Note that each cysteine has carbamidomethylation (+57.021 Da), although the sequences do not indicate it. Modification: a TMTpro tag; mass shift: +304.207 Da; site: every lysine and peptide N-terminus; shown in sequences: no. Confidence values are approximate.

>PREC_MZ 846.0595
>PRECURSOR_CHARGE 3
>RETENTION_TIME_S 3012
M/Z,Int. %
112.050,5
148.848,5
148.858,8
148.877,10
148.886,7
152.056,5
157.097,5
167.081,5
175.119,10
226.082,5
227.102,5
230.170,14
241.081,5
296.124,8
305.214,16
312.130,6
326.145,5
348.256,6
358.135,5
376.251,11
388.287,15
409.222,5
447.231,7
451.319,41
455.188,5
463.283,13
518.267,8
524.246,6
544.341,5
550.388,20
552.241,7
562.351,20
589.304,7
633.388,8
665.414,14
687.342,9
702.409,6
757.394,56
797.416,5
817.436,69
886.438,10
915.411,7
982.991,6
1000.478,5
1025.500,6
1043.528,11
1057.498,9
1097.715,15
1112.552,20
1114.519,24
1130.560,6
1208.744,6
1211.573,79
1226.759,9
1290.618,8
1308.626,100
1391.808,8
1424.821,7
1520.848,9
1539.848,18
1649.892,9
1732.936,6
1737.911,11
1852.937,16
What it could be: {"ASVAS(ph)DPESPPGGNEPAAASGQR": "near certain, 99%"}
Formula: C95[13C]7H164N29[15N]2O42P | Share of listed intensity explained: 60% | Cleavages seen: 16 of 22 | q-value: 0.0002 | Source protein: mRNA cap guanine-N(7) methyltransferase (Rnmt, Q9D0L8) | Residues: 7-29 | Organism: Mus musculus | Neutral mass: 2535.157 Da | Order not fixed by the main ion series: S5-D6, P7-S9, P16-A17, S20-Q22
Explained peaks: y14 = 1308.626, y13 = 1211.573, b6-H3PO4 = 817.436, y8 = 757.394, y12 = 1114.519, b3 = 562.351, whole tag = 305.214, b2 = 463.283, b1 = 376.251, b8-H3PO4 = 1043.528, y9 = 886.438, y1 = 175.119, y11 = 1057.498, y14-H2O = 1290.618, b4 = 633.388, y5 = 518.267, int. PPGGNE = 552.241, y6 = 589.304, b6 = 915.411, y4 = 447.231, b5-H3PO4 = 702.409, a1 = 348.256, b9-H3PO4 = 1130.560, int. PGGNE = 455.188, int. PE = 227.102, int. PGGN = 326.145, int. GGNE = 358.135, b3-H2O = 544.341, y10 = 1000.478

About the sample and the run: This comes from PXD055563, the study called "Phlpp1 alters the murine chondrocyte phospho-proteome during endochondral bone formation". Sample organism: Mus musculus. Recorded for this sample: material: chondrocytes; extract: phosphopeptide enriched (Fe-NTA); fraction: 04. Digestion protease: trypsin. Instrument = Orbitrap Fusion Lumos.